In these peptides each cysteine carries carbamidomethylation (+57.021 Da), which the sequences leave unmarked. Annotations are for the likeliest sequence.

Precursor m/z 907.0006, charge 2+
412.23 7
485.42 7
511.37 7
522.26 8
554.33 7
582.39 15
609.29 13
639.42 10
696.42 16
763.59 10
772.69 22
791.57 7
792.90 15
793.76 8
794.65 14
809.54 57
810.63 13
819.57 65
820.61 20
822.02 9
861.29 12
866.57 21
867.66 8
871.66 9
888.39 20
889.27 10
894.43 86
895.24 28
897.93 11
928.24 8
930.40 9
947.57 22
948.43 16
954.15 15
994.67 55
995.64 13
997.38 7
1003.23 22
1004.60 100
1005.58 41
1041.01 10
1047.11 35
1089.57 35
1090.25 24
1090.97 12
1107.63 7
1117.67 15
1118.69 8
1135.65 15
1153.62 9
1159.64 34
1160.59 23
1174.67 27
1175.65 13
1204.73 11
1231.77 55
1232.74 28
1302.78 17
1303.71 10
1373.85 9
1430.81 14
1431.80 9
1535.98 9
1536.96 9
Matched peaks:
y4	522.26
y5 +S	609.29
y7 +PL	819.57
y8 +Q	947.57
y9 +G	1004.60
y10 +I	1117.67
y11 +G	1174.67
y12 +G	1231.77
y13 +A	1302.78
y14 +A	1373.85
y15 +G	1430.81
y16^2 +L	772.69
y17^2 +V	822.02
b6	511.37
b7 +A	582.39
b8 +G	639.42
b9 +G	696.42
b10 +I	809.54
b11 +G	866.57
b12 +Q	994.67
b14 +PL	1204.73
b17 +SML	1535.98
b10-H2O	791.57
a5	412.23
a7	554.33
precursor-H2O^2	897.93
b10 isotope	810.63
y7 isotope	820.61
b11 isotope	867.66
y8 isotope	948.43
b12 isotope	995.64
y9 isotope	1005.58
y10 isotope	1118.69
y11 isotope	1175.65
y12 isotope	1232.74
y13 isotope	1303.71
y15 isotope	1431.80
b17 isotope	1536.96
Top hit: VAVLGAAGGIGQPLSMLMK
Confidence: 99%
Chemical formula: C80H141N21O22S2
Calculated monoisotopic mass: 1812.0001 Da
Mass error: -7.4 ppm
Share of listed intensity explained: 62%
Bond coverage: 14 of 18
Neutral mass: 1811.987 Da

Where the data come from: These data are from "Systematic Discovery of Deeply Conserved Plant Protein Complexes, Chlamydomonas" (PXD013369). The sample material stems from Chlamydomonas reinhardtii. Recorded for this sample: run type: fraction series; strain: UTEX 2337 (cell wall-less); material: whole cells; extract: nuclear extract (CelLytic PN kit); method: size exclusion fractionation (BioSep-SEC-s4000), Orbitrap Fusion; fraction: 34. Protease: trypsin. The fragment scans are low resolution (about ±0.5 m/z).